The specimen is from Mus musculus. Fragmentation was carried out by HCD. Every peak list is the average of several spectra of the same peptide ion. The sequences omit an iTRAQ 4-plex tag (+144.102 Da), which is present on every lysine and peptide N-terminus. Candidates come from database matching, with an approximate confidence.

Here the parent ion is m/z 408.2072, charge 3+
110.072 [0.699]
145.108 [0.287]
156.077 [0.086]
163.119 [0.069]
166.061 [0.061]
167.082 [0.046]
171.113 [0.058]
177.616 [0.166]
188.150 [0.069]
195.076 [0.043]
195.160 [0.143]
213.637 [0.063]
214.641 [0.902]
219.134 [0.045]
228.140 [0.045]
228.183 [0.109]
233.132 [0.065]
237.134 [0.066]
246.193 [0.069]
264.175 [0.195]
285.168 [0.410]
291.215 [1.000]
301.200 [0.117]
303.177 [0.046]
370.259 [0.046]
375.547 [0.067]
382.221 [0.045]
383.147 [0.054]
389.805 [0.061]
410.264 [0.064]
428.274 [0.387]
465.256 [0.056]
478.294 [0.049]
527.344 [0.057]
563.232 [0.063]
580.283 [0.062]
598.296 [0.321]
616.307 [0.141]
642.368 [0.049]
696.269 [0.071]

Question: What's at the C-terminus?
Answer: K (lysine).

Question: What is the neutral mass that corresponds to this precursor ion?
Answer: The neutral mass is 1221.600 Da, from (m/z − 1.00728) × 3.

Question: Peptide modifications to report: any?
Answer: Yes, the peptide bears phosphorylation on S2.

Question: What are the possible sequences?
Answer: {"AS[+79.9663]PTDVHK": "very strong, 99%"}

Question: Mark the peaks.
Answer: 291.215 -> y1, 428.274 -> y2, 214.641 -> y2++, 527.344 -> y3, 264.175 -> y3++, 642.368 -> y4, 383.147 -> b2, 696.269 -> b5, 410.264 -> y2-H2O, 285.168 -> b2-H3PO4, 382.221 -> b3-H3PO4, 563.232 -> b4-H2O, 598.296 -> b5-H3PO4, 188.150 -> a1, 375.547 -> prec-H3PO4+++, 237.134 -> internal-VH, 110.072 -> H immonium, 145.108 -> intact tag

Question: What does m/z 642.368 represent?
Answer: The m/z 642.368 peak is y4, meaning the last 4 residues (DVHK), charge 1+.

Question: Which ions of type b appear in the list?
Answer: b2 and b5.

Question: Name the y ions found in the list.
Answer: y1, y2, y3 and y4.